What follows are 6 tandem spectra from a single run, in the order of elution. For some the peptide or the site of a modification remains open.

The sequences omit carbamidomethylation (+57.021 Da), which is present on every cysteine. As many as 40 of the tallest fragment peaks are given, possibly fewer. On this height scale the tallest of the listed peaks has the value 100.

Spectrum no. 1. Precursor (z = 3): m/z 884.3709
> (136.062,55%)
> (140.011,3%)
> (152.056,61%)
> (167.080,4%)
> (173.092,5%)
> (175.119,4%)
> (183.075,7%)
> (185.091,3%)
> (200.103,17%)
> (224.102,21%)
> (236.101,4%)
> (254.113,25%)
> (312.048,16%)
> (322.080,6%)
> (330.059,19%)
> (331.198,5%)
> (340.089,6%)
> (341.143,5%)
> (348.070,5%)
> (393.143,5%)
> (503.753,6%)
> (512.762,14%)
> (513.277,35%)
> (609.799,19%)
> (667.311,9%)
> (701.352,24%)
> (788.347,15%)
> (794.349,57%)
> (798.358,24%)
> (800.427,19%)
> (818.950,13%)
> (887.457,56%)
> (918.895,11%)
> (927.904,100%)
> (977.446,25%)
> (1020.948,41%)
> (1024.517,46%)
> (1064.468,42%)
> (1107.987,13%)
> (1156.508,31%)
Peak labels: int(PS-H2O) = 167.080, b2 = 173.092, y1 = 175.119, int(PS) = 185.091, y4-NH3 2+ = 200.103, b3-H2O = 322.080, b3 = 340.089, y10-H2O 2+ = 503.753, y10 2+ = 512.762, y5 = 513.277, y12 2+ = 609.799, y13 2+ = 667.311, y7 = 701.352, y15 2+ = 798.358, y8 = 800.427, y9 = 887.457, y18-H2O 2+ = 918.895, y18 2+ = 927.904, y19 2+ = 977.446, y20 2+ = 1020.948, y10 = 1024.517, y21 2+ = 1064.468, y22 2+ = 1107.987, y23 2+ = 1156.508
ID: ATS[+79.9663]PSSSVSGDFDDGHHSVSTPGPSR [0.98]
Mass error: -0.9 ppm; Cleavages seen: 16 of 25; Protein match: Protein polybromo-1 (PBRM1, Q86U86)

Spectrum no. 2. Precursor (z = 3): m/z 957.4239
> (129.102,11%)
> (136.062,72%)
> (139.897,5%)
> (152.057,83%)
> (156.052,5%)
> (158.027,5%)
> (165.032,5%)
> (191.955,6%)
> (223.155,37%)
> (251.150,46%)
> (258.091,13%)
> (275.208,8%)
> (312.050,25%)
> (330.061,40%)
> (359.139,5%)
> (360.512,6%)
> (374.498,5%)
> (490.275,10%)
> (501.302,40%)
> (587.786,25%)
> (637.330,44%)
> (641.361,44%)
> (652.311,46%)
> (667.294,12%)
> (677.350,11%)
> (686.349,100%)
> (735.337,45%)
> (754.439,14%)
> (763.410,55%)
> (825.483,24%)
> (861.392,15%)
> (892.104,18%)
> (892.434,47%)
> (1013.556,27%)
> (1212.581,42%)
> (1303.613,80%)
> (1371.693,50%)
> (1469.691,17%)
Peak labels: y1-H2O = 129.102, a2 = 223.155, b2 = 251.150, int(PC) = 258.091, y2 = 275.208, int(PCT) = 359.139, b4-H2O = 490.275, y4 = 501.302, b10-H3PO4 2+ = 587.786, b5 = 637.330, y6-H3PO4 = 641.361, b11-H3PO4 2+ = 652.311, y13-H3PO4 2+ = 686.349, y13 2+ = 735.337, y7-H3PO4 = 754.439, y8-H3PO4 = 825.483, y10-H3PO4 = 1013.556, y11 = 1212.581, b11-H3PO4 = 1303.613, y13-H3PO4 = 1371.693, y13 = 1469.691
ID: HIKEEPLS[+79.9663]EEEPCTSTAIAS[+79.9663]PEKK [0.90]
Mass error: +0.2 ppm; Cleavages seen: 6 of 23; Protein match: Nucleolar protein 58 (NOP58, Q9Y2X3)

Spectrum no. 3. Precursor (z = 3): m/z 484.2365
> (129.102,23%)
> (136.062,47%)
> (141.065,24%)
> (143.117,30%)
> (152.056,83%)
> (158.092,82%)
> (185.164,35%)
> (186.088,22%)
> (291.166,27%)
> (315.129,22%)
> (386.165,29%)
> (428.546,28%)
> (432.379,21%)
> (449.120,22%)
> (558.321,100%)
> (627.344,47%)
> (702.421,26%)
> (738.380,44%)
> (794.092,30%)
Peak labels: y1-H2O = 129.102, a2 = 158.092, b2 = 186.088, y3 = 291.166, b3 = 315.129, b4 = 386.165, y6 = 558.321, y7-H3PO4 = 627.344
ID: NAEAVLQS[+79.9663]PGLSGK [0.90]
Mass error: +0.8 ppm; Cleavages seen: 5 of 13; Protein match: Protein flightless-1 homolog (FLII, Q13045)

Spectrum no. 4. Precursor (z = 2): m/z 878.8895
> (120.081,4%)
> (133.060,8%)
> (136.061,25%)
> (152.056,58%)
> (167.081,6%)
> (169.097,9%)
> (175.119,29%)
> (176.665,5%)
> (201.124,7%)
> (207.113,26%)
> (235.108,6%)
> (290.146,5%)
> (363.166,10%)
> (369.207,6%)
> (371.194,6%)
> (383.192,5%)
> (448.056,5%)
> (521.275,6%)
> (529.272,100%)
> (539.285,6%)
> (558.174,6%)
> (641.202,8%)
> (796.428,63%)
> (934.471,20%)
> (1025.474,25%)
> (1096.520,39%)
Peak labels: imm F = 120.081, int(PA) = 169.097, y1 = 175.119, int(SL) = 201.124, a2 = 207.113, b2 = 235.108, y2 = 290.146, b3 = 363.166, y5 = 529.272, y8 = 796.428, y10-H3PO4 = 1025.474, y11-H3PO4 = 1096.520
ID: SFQSLACS[+79.9663]PGLPAADR [0.99]
Mass error: -0.4 ppm; Cleavages seen: 6 of 15; Protein match: PDZ and LIM domain protein 2 (PDLIM2, Q96JY6)

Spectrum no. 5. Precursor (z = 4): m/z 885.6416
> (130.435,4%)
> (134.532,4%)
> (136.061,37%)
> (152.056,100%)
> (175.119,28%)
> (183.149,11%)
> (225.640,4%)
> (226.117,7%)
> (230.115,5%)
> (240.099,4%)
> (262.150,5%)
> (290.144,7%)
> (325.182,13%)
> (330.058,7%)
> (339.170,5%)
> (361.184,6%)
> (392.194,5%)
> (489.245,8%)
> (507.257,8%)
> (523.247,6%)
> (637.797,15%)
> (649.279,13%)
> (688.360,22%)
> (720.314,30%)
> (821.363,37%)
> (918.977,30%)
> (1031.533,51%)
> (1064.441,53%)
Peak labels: nothing assigned
ID: not identified

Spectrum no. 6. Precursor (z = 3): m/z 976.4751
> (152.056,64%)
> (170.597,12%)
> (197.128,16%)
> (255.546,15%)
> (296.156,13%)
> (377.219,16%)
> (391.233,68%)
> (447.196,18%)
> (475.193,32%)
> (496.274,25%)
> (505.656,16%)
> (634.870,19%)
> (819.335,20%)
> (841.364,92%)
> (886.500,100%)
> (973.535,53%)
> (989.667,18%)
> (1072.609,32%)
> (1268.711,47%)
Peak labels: int(PV) = 197.128, y3 = 391.233, int(PS[+79.9663]PI) = 475.193, int(PPTSI) = 496.274, y12 2+ = 634.870, b8 = 819.335, y8 = 886.500, y9 = 973.535, y10 = 1072.609, y12 = 1268.711
ID: DSAAPS[+79.9663]PIPGADNLSADPVVSPPTSIPFK [0.50]; DS[+79.9663]AAPSPIPGADNLSADPVVSPPTSIPFK [0.10]
The site of the modification is ambiguous.

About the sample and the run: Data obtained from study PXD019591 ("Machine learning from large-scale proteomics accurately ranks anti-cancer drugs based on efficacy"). The biological material was derived from Homo sapiens. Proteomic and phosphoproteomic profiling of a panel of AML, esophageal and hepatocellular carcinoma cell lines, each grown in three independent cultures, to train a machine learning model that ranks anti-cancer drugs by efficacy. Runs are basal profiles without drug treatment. Recorded for this sample: material: cancer cell line. Digestion was done with trypsin. Spectrometer: Q Exactive Plus.